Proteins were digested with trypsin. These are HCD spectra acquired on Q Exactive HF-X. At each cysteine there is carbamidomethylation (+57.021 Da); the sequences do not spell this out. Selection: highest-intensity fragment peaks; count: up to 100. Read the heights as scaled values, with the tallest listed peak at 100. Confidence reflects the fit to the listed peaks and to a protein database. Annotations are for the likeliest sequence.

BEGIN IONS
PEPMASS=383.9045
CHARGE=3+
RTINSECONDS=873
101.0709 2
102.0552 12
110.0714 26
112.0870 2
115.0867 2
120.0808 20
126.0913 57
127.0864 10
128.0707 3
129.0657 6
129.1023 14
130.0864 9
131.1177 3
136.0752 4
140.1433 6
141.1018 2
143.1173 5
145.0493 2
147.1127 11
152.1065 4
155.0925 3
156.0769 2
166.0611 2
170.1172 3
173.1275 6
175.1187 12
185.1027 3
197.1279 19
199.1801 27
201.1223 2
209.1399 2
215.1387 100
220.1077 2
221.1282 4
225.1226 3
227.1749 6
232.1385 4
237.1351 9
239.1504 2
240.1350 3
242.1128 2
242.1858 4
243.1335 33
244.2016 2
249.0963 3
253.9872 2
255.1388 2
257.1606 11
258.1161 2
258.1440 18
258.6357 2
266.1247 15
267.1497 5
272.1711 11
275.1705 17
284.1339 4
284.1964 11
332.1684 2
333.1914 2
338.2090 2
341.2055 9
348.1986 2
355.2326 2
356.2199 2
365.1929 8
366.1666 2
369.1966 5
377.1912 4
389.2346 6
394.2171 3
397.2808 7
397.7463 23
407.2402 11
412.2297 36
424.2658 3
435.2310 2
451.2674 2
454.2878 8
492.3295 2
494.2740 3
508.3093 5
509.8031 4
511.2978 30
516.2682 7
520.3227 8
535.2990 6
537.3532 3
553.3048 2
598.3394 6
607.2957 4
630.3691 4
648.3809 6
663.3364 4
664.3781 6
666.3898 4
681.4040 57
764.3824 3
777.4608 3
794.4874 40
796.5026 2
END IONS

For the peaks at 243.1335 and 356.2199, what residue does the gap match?
The spacing comes out at 113.0864. That corresponds to leucine or isoleucine (L/I), residue mass 113.0841.

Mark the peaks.
| m/z | ion |
|---|---|
| 101.0709 | imm(Q) |
| 102.0552 | imm(E) |
| 110.0714 | imm(H) |
| 126.0913 | imm(K(ac)-NH3) |
| 129.1023 | y1-H2O |
| 130.0864 | y1-NH3 |
| 143.1173 | imm(K(ac)) |
| 147.1127 | y1 |
| 199.1801 | internal IL-CO |
| 209.1399 | internal VH-CO |
| 215.1387 | a2 |
| 225.1226 | b2-H2O |
| 227.1749 | internal IL |
| 237.1351 | internal VH |
| 243.1335 | b2 |
| 257.1606 | y2-H2O |
| 258.1440 | y2-NH3 |
| 266.1247 | internal HQ |
| 275.1705 | y2 |
| 284.1964 | internal LK(+42.01) |
| 338.2090 | b3-H2O |
| 341.2055 | y5 2+ |
| 356.2199 | b3 |
| 365.1929 | internal VHQ |
| 389.2346 | y6-NH3 2+ |
| 394.2171 | y3-H2O |
| 397.2808 | internal ILK(+42.01) |
| 397.7463 | y6 2+ |
| 407.2402 | internal K(+42.01)VH |
| 412.2297 | y3 |
| 454.2878 | y7 2+ |
| 494.2740 | y4-NH3 |
| 509.8031 | y8-H2O 2+ |
| 511.2978 | y4 |
| 520.3227 | internal LK(+42.01)VH |
| 535.2990 | internal K(+42.01)VHQ |
| 664.3781 | y5-NH3 |
| 681.4040 | y5 |
| 777.4608 | y6-NH3 |
| 794.4874 | y6 |

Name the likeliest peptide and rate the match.
LEILK(+42.01)VHQK
Confidence in the match: very strong, 99%